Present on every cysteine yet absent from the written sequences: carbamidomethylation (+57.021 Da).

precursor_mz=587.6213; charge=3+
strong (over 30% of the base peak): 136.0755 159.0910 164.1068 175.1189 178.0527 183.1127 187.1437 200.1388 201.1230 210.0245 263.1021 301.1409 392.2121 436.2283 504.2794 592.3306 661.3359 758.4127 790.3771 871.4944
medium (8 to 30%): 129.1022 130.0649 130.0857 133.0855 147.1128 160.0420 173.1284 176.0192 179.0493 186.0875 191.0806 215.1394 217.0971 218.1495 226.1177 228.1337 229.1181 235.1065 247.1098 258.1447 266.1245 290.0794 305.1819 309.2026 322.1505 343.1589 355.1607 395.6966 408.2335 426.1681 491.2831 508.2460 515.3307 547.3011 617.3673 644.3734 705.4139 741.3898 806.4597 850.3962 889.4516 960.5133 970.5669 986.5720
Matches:
1. FDYWGQGTTITVSSAK | 50%
2. FDYWGQGTTLTVSSAK | 50%
Precursor neutral mass: 1759.842 Da
Marked peaks, taking the likeliest candidate:
y1-H2O: 129.1022
y1-NH3: 130.0857
Imm-Y: 136.0755
y1: 147.1128
Imm-W: 159.0910
y2-H2O: 200.1388
y2-NH3: 201.1230
y2: 218.1495
a2: 235.1065
b2: 263.1021
y3: 305.1819
y4: 392.2121
b3: 426.1681
y5: 491.2831
y6: 592.3306
y7: 705.4139
y8: 806.4597

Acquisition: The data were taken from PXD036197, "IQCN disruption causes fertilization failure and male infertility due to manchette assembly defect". The sample derives from Mus musculus. Experimental condition: strain: C57BL/6J; material: testis; time: 8 weeks of age; extract: calmodulin immunoprecipitation eluate. Protease: trypsin. Measurements were performed with Q Exactive HF as the instrument. These are deconvoluted peaks, so an ion of higher charge, the precursor included, can appear at its 1+ m/z.